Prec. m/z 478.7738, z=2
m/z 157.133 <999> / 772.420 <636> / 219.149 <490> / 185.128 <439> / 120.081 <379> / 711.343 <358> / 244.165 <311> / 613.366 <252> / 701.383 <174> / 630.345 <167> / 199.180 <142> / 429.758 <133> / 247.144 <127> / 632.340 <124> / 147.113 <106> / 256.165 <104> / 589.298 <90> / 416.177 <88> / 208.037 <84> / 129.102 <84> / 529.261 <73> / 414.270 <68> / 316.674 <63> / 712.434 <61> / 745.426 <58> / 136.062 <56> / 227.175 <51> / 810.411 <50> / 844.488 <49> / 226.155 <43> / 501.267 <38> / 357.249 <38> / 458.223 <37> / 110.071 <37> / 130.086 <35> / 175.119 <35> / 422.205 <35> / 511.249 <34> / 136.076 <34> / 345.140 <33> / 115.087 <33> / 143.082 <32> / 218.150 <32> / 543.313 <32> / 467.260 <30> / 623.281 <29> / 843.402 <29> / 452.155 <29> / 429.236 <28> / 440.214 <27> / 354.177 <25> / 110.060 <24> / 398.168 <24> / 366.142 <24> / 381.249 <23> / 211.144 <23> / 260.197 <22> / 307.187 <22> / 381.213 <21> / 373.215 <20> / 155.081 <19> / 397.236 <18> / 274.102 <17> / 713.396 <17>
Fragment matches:
m/z 147.11: y1+
m/z 244.17: y2+
m/z 357.25: y3+
m/z 543.31: y5+
m/z 630.35: y6+
m/z 701.38: y7+
m/z 772.42: y8+
m/z 185.13: b2+
m/z 256.17: b3+
m/z 129.10: y1-H2O+
m/z 130.09: y1-NH3+
m/z 226.16: y2-H2O+
m/z 467.26: b6-H2O+
m/z 157.13: a2+
m/z 115.09: internal AA-CO
m/z 143.08: internal AA
m/z 211.14: internal IP
m/z 274.10: internal SAD
m/z 345.14: internal ASAD
Proposed peptide: AIAASADIPK, probability 99%
Error: -0.8 ppm
Bonds covered: 7 of 9
Source protein: DNA-binding protein HU-beta (hupB, P05384)
Position in protein: 9-18
Taxon: Pseudomonas aeruginosa
Cleavage: one end was not made by the enzyme
Residues the ladder does not order: A1-I2, A6-D7

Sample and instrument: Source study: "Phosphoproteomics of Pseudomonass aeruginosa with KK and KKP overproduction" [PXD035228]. The analysed material came from Pseudomonas aeruginosa PAO1. Digestion was done with trypsin. MS2 spectra: HCD, acquired on Q Exactive HF.